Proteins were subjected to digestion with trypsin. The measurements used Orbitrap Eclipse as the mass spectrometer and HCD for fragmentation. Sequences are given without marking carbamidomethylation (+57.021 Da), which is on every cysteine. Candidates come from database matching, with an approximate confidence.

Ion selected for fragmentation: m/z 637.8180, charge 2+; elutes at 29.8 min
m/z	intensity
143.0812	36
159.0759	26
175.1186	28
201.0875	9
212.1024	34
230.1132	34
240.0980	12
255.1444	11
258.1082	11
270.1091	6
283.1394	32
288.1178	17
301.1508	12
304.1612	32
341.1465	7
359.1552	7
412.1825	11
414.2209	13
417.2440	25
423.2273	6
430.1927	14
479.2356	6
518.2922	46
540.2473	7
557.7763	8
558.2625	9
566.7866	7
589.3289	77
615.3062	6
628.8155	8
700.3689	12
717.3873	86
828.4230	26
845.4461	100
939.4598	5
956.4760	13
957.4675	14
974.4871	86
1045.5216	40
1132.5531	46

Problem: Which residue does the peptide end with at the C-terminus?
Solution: It is arginine (R).

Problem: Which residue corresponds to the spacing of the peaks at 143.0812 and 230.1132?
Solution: The residue mass of serine (S) is 87.0320, which matches the gap of 87.0320.

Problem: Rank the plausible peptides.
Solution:
  AASAEQQATIER (confident)

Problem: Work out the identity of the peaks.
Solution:
mz,ion
175.1186,y1
304.1612,y2
417.2440,y3
518.2922,y4
589.3289,y5
717.3873,y6
845.4461,y7
423.2273,y7++
974.4871,y8
1045.5216,y9
1132.5531,y10
566.7866,y10++
143.0812,b2
230.1132,b3
301.1508,b4
430.1927,b5
828.4230,y7-NH3
414.2209,y7-H2O++
956.4760,y8-H2O
957.4675,y8-NH3
479.2356,y8-NH3++
557.7763,y10-H2O++
212.1024,b3-H2O
283.1394,b4-H2O
412.1825,b5-H2O
628.8155,precursor-H2O++
159.0759,AS internal
201.0875,AE internal
240.0980,EQ-H2O internal
258.1082,EQ internal
270.1091,SAE-H2O internal
288.1178,SAE internal
359.1552,ASAE internal

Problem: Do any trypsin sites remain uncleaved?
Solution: No site was missed.

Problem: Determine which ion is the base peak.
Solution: The signal at m/z 845.4461 is annotated y7: the last 7 residues (QQATIER), charge 1+.

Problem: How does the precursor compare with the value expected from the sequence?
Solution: Using the theoretical m/z of 637.8204, one obtains an error of -3.8 ppm.

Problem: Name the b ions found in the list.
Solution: b2, b3, b4 and b5.